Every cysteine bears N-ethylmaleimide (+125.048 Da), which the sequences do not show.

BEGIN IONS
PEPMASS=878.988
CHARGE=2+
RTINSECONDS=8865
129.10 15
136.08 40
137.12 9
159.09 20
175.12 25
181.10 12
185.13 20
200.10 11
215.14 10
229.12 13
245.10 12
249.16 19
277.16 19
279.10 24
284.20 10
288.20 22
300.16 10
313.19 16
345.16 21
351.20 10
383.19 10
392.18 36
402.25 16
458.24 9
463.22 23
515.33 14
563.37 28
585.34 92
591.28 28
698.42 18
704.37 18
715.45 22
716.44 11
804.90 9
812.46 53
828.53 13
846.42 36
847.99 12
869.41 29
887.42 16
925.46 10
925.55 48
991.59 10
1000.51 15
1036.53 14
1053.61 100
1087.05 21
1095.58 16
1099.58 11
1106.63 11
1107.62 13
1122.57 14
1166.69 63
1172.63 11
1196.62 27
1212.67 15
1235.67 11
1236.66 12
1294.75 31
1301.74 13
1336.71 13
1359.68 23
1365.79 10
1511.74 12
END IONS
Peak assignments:
- y1, 175.12
- y2, 288.20
- y5, 585.34
- y6, 698.42
- y7, 812.46
- y8, 925.55
- y9, 1053.61
- y10, 1166.69
- y11, 1294.75
- y12, 1365.79
- b2, 279.10
- b3, 392.18
- b4, 463.22
- b5, 591.28
- b6, 704.37
- b10, 1172.63
- LA internal, 185.13
- AQ internal, 200.10
- DL internal, 229.12
- DLA internal, 300.16
- LAQ internal, 313.19
- imm. Y, 136.08
Leading candidate: YDLAQIQLNLPAELR (very high)
Modified residues: none
Formula: C79H129N21O24
Calculated monoisotopic mass: 1755.9519 Da
Share of listed intensity explained: 53%
Cleavages seen: 11 of 14
Order taken from the database: Y1-D2, P11-E13

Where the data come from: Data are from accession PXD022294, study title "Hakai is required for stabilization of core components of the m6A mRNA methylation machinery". This sample is of Drosophila melanogaster origin. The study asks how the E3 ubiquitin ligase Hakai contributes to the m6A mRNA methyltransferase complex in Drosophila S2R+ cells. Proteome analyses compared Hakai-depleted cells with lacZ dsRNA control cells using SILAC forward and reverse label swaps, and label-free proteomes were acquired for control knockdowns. Experimental condition: strain: S2R+; material: cells; silac mix: Hakai knockdown (heavy) vs lacZ control knockdown (light), forward. Proteins were digested with trypsin. Spectra were acquired by HCD fragmentation; the instrument was Q Exactive Plus.